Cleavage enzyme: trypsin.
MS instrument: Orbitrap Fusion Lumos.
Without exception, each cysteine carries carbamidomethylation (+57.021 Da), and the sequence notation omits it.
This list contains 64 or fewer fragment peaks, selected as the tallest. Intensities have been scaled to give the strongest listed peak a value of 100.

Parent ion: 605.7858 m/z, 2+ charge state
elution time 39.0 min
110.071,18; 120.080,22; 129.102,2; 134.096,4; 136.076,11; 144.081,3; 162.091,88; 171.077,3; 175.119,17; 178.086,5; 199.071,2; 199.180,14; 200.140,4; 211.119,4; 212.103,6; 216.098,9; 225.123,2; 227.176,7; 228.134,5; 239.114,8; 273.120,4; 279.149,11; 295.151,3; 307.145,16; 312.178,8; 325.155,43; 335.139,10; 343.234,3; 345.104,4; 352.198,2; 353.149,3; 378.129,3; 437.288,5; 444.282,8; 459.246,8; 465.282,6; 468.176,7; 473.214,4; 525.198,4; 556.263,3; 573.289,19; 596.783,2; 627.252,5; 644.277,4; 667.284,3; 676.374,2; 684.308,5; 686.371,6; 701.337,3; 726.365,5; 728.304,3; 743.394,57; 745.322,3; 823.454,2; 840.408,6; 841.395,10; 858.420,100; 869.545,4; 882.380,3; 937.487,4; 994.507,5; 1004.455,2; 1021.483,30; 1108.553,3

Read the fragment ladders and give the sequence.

The precursor at m/z 605.7858, charge 2+, has a neutral mass of 1209.557 Da.

Reading from the C-terminal end, the y series starts at water plus a proton (19.018):
y1 175.119: +156.101 = R
y2 312.178: +137.059 = H
y3 459.246: +147.068 = F
y4 573.289: +114.043 = N
y5 686.371: +113.082 = L/I
y6 743.394: +57.023 = G
y7 858.420: +115.026 = D
y8 1021.483: +163.063 = Y
Last y -> MH+ (whole peptide): 189.08 = F with the terminal +42.01

b series from the N-terminal end, starting value H+ (1.007):
b? 353.149: +352.142 = an open gap
b? 468.176: +115.027 = D
b? 525.198: +57.022 = G

With a calculated mass of 1209.557 Da, (ac)-FYDGLNFHR is the matched peptide. The steps do not tell L from I, so the letters chosen there are not shown by the ladders.

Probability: 85%
Peak annotations: 858.420 (y7), 162.091 (a1), 743.394 (y6), 325.155 (a2), 1021.483 (y8), 120.080 (imm. F), 573.289 (y4), 110.071 (imm. H), 175.119 (y1), 136.076 (imm. Y), 335.139 (b2-H2O), 841.395 (y7-NH3), 312.178 (y2), 459.246 (y3), 468.176 (b3), 840.408 (y7-H2O), 686.371 (y5), 726.365 (y6-NH3), 228.134 (int LN), 525.198 (b4), 200.140 (int LN-CO), 353.149 (b2), 556.263 (y4-NH3), 295.151 (y2-NH3), 596.783 (prec-H2O²⁺), 1004.455 (y8-NH3)